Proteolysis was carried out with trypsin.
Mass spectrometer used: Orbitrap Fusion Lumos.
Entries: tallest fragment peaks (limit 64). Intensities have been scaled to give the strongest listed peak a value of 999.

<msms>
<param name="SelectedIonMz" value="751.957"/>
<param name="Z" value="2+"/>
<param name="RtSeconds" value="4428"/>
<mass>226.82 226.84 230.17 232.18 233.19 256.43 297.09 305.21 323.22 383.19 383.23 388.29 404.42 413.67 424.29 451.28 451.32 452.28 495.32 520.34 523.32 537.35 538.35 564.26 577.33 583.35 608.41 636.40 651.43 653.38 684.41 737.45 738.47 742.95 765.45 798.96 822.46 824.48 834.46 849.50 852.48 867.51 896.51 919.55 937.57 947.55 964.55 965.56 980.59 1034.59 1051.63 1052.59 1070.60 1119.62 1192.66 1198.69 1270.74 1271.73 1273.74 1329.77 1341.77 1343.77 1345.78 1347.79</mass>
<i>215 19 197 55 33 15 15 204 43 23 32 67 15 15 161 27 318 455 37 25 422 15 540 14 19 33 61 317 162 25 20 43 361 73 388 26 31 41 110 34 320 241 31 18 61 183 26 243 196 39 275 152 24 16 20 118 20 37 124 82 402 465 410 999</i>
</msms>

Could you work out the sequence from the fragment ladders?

The neutral mass calculated from the precursor m/z 751.957 and charge 2+ is 1501.899 Da.

The y series goes from the C-terminus, and its starting value is water plus a proton (19.018):
y1 451.32: +432.30 = K(+304.21)
y2 538.35: +87.03 = S
y3 651.43: +113.08 = L/I
y4 738.47: +87.04 = S
y5 867.51: +129.04 = E
y6 980.59: +113.08 = L/I
y7 1051.63: +71.04 = A
Difference between MH+ and the last y ion: 451.28 = F with the terminal +304.21

Beginning at a proton (1.007), read the b ions from the N-terminus:
b1 452.28: +451.27 = F with the terminal +304.21
b2 523.32: +71.04 = A
b3 636.40: +113.08 = L/I
b4 765.45: +129.05 = E
b5 852.48: +87.03 = S
b6 965.56: +113.08 = L/I
b7 1052.59: +87.03 = S
Subtract the last b ion from the whole peptide (MH+, less water): 432.31 = K(+304.21)

The match is the peptide [+304.2071]-FALESISK[+304.2071]. Its calculated mass is 1501.900 Da. The ladders do not distinguish L from I.

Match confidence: 99%
Labelled peaks: 305.21 is tag ion; 424.29 is a1; 451.32 is y1; 452.28 is b1; 495.32 is a2; 520.34 is y2-H2O; 523.32 is b2; 538.35 is y2; 608.41 is a3; 636.40 is b3; 651.43 is y3; 737.45 is a4; 738.47 is y4; 742.95 is precursor-H2O^2+; 765.45 is b4; 824.48 is a5; 834.46 is b5-H2O; 849.50 is y5-H2O; 852.48 is b5; 867.51 is y5; 937.57 is a6; 947.55 is b6-H2O; 965.56 is b6; 980.59 is y6; 1034.59 is b7-H2O; 1051.63 is y7; 1052.59 is b7